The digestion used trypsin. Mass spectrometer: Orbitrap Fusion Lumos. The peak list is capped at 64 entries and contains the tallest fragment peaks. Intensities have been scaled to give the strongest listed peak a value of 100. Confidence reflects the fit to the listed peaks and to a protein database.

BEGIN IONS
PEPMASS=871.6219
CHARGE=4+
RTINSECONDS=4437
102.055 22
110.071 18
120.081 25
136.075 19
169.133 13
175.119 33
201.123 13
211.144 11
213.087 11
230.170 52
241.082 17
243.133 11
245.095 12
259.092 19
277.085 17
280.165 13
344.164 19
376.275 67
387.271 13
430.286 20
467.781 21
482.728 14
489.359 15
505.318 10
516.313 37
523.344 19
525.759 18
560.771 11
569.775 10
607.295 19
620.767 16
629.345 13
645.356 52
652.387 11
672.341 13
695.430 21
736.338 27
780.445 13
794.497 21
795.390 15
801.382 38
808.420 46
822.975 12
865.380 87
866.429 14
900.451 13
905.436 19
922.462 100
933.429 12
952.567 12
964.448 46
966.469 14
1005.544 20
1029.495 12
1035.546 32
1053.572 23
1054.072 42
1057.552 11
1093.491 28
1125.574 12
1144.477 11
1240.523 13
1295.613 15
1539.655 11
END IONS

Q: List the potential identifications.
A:
  [+229.1629]-M[+15.9949]TEEEVEM[+15.9949]LVAGHEDS[+79.9663]NGC[+45.9877]INYEELVR - secure, 99%

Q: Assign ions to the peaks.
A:
y7	922.462
b5	865.380
y5	645.356
tag ion	230.170
y6	808.420
b6	964.448
b5-CH4SO	801.382
y4	516.313
y1	175.119
y8	1035.546
b7	1093.491
b4	736.338
imm E	102.055
imm Y	136.075
b3	607.295
y7-NH3	905.436
int. EE	259.092
imm H	110.071
int. EE-H2O	241.082
int. EM[+15.9949]	277.085
b6-CH4SO	900.451
b8	1240.523
y3	387.271
b4-CH4SO	672.341
b7-CH4SO	1029.495
y13-H3PO4	1539.655
int. EL	243.133

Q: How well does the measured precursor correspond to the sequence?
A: The error is -0.1 ppm relative to the theoretical m/z of 871.6220.

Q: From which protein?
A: Isoform Smooth muscle of Myosin light polypeptide 6 (Myl6, Q60605-2), residues 120 to 146; it is shared, with other genes numbering 1.

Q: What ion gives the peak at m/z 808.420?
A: m/z 808.420 represents y6, namely the last 6 residues (YEELVR), charge 1+.